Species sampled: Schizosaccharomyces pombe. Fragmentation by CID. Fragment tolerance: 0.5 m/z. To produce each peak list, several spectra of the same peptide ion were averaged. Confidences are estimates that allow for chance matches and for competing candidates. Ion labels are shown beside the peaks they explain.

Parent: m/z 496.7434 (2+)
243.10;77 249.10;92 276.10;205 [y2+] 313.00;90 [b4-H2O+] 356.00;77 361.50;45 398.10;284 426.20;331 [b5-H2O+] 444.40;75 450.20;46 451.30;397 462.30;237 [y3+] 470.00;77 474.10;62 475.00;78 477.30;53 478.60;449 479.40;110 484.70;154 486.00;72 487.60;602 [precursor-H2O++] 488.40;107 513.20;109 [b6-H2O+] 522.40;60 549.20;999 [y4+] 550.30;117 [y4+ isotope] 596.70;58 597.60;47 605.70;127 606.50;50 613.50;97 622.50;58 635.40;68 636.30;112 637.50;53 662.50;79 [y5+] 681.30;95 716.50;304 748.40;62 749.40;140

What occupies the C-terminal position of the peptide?
Arginine, written R.

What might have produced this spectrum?
  EGSGISWTR, probability 99%

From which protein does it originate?
Surfeit locus protein 4 homolog (SPCC970.06, O74559), residues 206 to 214.

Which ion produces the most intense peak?
m/z 549.20 represents y4+, namely the last 4 residues (SWTR), charge 1+.